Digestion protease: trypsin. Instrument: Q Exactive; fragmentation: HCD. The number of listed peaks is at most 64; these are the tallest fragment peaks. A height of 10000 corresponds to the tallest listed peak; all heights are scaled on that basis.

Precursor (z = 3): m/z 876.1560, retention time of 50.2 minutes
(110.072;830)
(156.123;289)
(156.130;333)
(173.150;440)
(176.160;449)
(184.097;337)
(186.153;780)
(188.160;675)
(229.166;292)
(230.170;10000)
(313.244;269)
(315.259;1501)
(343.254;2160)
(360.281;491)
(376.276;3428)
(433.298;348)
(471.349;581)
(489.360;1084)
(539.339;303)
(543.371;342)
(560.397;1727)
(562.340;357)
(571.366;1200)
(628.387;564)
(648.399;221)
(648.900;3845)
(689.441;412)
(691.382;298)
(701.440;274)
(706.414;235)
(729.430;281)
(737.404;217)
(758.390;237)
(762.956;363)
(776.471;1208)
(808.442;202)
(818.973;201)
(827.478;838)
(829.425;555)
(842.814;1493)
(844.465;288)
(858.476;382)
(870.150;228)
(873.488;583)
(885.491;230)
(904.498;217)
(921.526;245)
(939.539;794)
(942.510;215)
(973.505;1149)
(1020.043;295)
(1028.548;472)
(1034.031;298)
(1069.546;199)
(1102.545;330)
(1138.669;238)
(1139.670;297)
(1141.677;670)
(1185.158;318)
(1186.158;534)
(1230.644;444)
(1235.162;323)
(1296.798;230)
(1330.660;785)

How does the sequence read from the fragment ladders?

The neutral mass is 2625.446 Da for the 3+ precursor at m/z 876.1560.

y-ion ladder, read starting at the C-terminus, from H2O plus a proton (19.018):
y1 376.276: +357.258 = K(+229.16)
y2 489.360: +113.084 = L/I
y3 560.397: +71.037 = A
y4 689.441: +129.044 = E
y5 776.471: +87.030 = S
y6 939.539: +163.068 = Y
y7 1296.798: +357.259 = K(+229.16)
MH+ exceeds the last y ion by 1329.66, corresponding to unidentified residues

The b-ion series, read from the N-terminus, with a start of 1.007 (one proton):
b1 343.254: +342.247 = L/I with the terminal +229.16
b? 571.366: +228.112 = a gap that fits D + L/I, or E + V, or M + P (order open)
b? 628.387: +57.021 = G
b? 729.430: +101.043 = T
b? 858.476: +129.046 = E
b? 973.505: +115.029 = D
b? 1102.545: +129.040 = E
b? 1330.660: +228.115 = a gap that fits D + L/I, or E + V (order open)

From these steps alone: [+229.1629]-L(228.112 Da)GTEDE(228.115 Da)K[+229.1629]YSEALK[+229.1629]. Any L could be I.

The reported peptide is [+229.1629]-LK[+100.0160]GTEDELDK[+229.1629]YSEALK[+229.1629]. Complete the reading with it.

228.112: K[+100.0160], 228.111 by calculation
228.115: LD, 228.111 by calculation
Whole peptide: calculated 2625.436 Da, measured 2625.446.

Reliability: fairly high, 90%
Identified fragments: 376.276 is y(1), 489.360 is y(2), 560.397 is y(3), 689.441 is y(4), 776.471 is y(5), 939.539 is y(6), 1296.798 is y(7), 648.900 is y(7)^2+, 706.414 is y(8)^2+, 762.956 is y(9)^2+, 827.478 is y(10)^2+, 1028.548 is y(14)^2+, 343.254 is b(1), 571.366 is b(2), 628.387 is b(3), 729.430 is b(4), 858.476 is b(5), 973.505 is b(6), 1102.545 is b(7), 1330.660 is b(9), 844.465 is b(10)^2+, 1034.031 is b(13)^2+, 1069.546 is b(14)^2+, 471.349 is y(2)-H2O, 921.526 is y(6)-H2O, 315.259 is a(1), 543.371 is a(2), 701.440 is a(4), 870.150 is prec-H2O^3+, 737.404 is int(K[+229.1629]YSE), 230.170 is intact tag